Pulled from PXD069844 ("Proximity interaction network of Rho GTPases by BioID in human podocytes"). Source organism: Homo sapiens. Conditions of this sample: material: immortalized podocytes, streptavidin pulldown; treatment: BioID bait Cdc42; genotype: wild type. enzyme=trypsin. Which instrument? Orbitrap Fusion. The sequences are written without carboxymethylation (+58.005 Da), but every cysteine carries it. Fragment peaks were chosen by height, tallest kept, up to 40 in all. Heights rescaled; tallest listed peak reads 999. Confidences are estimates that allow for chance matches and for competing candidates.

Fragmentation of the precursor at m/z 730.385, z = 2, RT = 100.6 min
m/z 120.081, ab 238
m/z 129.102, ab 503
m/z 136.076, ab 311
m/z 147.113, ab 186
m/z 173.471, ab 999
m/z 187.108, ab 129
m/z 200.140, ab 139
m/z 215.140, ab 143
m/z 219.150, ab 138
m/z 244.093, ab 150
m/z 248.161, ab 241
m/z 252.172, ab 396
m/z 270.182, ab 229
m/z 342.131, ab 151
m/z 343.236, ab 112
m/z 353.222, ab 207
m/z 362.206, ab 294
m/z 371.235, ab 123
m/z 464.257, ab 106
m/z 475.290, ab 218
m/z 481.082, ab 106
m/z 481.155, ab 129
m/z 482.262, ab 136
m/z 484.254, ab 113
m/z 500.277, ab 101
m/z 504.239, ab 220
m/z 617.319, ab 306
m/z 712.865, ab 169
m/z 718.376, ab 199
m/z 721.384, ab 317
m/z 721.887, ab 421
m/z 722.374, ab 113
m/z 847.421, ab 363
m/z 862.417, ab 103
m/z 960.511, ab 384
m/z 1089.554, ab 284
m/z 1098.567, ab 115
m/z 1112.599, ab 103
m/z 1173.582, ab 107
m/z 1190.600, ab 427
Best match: [Formyl]-KLTELENELNTK, 0.70 or K[Formyl]LTELENELNTK, 0.20
The peaks do not settle the modification site.
Observed mass: 1458.755 Da
Peak identities, assuming the first:
m/z 120.081, ab 238, ion unknown
m/z 129.102, ab 503, ion a1
m/z 136.076, ab 311, ion unknown
m/z 147.113, ab 186, ion y1
m/z 173.471, ab 999, ion unknown
m/z 187.108, ab 129, ion unknown
m/z 200.140, ab 139, ion unknown
m/z 215.140, ab 143, ion int(LT)
m/z 219.150, ab 138, ion unknown
m/z 244.093, ab 150, ion int(EN)
m/z 248.161, ab 241, ion y2
m/z 252.172, ab 396, ion b2-H2O
m/z 270.182, ab 229, ion b2
m/z 342.131, ab 151, ion unknown
m/z 343.236, ab 112, ion a3
m/z 353.222, ab 207, ion b3-H2O
m/z 362.206, ab 294, ion y3
m/z 371.235, ab 123, ion b3
m/z 464.257, ab 106, ion unknown
m/z 475.290, ab 218, ion y4
m/z 481.082, ab 106, ion unknown
m/z 481.155, ab 129, ion unknown
m/z 482.262, ab 136, ion b4-H2O
m/z 484.254, ab 113, ion unknown
m/z 500.277, ab 101, ion b4
m/z 504.239, ab 220, ion unknown
m/z 617.319, ab 306, ion unknown
m/z 712.865, ab 169, ion unknown
m/z 718.376, ab 199, ion y6
m/z 721.384, ab 317, ion p-H2O²⁺
m/z 721.887, ab 421, ion p-NH3²⁺
m/z 722.374, ab 113, ion unknown
m/z 847.421, ab 363, ion y7
m/z 862.417, ab 103, ion unknown
m/z 960.511, ab 384, ion y8
m/z 1089.554, ab 284, ion y9
m/z 1098.567, ab 115, ion b9
m/z 1112.599, ab 103, ion unknown
m/z 1173.582, ab 107, ion y10-NH3
m/z 1190.600, ab 427, ion y10